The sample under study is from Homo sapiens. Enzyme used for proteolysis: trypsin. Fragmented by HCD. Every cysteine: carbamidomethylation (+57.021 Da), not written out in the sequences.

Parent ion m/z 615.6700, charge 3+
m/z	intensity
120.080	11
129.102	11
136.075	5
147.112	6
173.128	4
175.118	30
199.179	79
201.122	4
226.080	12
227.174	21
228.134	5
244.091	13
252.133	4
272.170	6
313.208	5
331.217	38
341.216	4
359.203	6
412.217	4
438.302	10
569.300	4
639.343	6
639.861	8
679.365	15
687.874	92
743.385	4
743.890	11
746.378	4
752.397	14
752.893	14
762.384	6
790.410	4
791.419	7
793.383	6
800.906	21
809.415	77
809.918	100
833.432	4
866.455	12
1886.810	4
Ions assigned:
y1	175.118
y2	331.217
y12++	639.343
y13++	687.874
y14++	752.397
y15++	809.415
b2	227.174
b3	341.216
y2-H2O	313.208
y6-NH3	762.384
y13-NH3++	679.365
y14-H2O++	743.385
y14-NH3++	743.890
y15-NH3++	800.906
a2	199.179
internal-NE-H2O	226.080
internal-IN	228.134
internal-NE	244.091
internal-PTAAA	412.217
imm Y	136.075
y14++ isotope	752.893
y15++ isotope	809.918
Assignment: IINEPTAAAIAYGLDRR isolated at M+1
Confidence in the match: high, 90%
PTMs: none
Formula: C81H134N24O25
Bonds covered: 6 of 16
Source protein: Heat shock 70 kDa protein 6 (HSPA6, P17066)
Location: 174-190
Protein's organism: Homo sapiens
Neutral mass: 1843.988 Da (M+1 peak)
Order not fixed by the main ion series: T6-D15